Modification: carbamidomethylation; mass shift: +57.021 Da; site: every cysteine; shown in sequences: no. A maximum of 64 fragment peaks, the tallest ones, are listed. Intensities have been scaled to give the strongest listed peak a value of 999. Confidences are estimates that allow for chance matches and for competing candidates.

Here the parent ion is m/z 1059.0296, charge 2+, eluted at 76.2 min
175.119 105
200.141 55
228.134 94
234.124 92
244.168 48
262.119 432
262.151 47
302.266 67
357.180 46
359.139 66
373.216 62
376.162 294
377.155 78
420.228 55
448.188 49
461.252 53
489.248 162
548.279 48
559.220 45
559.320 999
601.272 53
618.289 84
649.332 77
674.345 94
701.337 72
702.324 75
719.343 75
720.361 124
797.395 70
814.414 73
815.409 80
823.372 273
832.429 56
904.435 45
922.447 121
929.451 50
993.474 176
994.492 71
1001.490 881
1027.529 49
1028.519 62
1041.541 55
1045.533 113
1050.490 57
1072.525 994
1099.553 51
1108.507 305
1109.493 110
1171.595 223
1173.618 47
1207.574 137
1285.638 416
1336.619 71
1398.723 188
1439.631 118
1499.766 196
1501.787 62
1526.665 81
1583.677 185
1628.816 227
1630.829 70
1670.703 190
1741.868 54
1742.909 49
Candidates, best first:
#1 NFNIETLNVAPTD[Methyl]DPSLSR - 0.95
Elemental formula: C91H145N25O33
Monoisotopic mass: 2116.0437 Da
Mass error: +0.5 ppm
Intensity explained: 63%
Bond coverage: 14 of 18
Precursor neutral mass: 2116.045 Da
Explained peaks:
175.119: y1
200.141: internal-NI-CO
228.134: internal-NI
234.124: a2
262.119: b2
262.151: y2
359.139: b3-NH3
376.162: b3
461.252: a4
489.248: b4
559.320: y5
618.289: b5
674.345: y6
719.343: b6
814.414: b7-H2O
904.435: y8
1001.490: y9
1027.529: b9-H2O
1045.533: b9
1072.525: y10
1171.595: y11
1285.638: y12
1398.723: y13
1499.766: y14
1628.816: y15

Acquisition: The proteins had been digested by trypsin. Fragmentation: HCD; instrument: Q Exactive HF-X.